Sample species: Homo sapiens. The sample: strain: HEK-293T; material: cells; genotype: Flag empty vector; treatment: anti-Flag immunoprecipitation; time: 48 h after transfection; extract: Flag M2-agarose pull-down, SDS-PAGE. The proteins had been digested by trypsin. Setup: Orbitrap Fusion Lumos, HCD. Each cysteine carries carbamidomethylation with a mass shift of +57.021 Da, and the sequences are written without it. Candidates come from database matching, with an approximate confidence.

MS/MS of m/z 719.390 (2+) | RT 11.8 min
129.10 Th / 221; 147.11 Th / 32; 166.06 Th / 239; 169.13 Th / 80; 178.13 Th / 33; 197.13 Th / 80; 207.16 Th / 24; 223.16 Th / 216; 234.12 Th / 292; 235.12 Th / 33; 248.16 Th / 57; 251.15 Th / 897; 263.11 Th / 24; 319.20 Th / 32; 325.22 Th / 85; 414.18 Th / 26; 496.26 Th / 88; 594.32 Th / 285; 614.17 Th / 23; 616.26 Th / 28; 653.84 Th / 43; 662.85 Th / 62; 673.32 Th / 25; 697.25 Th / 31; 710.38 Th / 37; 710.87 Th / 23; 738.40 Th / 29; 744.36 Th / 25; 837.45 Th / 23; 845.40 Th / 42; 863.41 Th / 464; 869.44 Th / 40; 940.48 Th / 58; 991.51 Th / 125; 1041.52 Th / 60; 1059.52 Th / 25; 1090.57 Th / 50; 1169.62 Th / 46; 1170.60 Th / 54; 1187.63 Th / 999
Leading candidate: LHPVKPMNAMATK
Chance of being right: 0.99
Formula: C63H108N18O16S2
Intensity explained: 81%
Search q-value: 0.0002
Protein's organism: Homo sapiens
Neutral mass: 1436.765 Da
Marked peaks: 129.10 y1-H2O+, 147.11 y1+, 169.13 internal PV-CO, 197.13 internal PV, 223.16 a2+, 248.16 y2+, 251.15 b2+, 319.20 y3+, 325.22 internal PVK, 414.18 internal PMNA, 496.26 y9++, 594.32 y11++, 616.26 internal PMNAMA, 653.84 y12-H2O++, 662.85 y12++, 710.38 precursor-H2O++, 710.87 precursor-NH3++, 845.40 y8-H2O+, 863.41 y8+, 991.51 y9+, 1090.57 y10+, 1169.62 y11-H2O+, 1170.60 y11-NH3+, 1187.63 y11+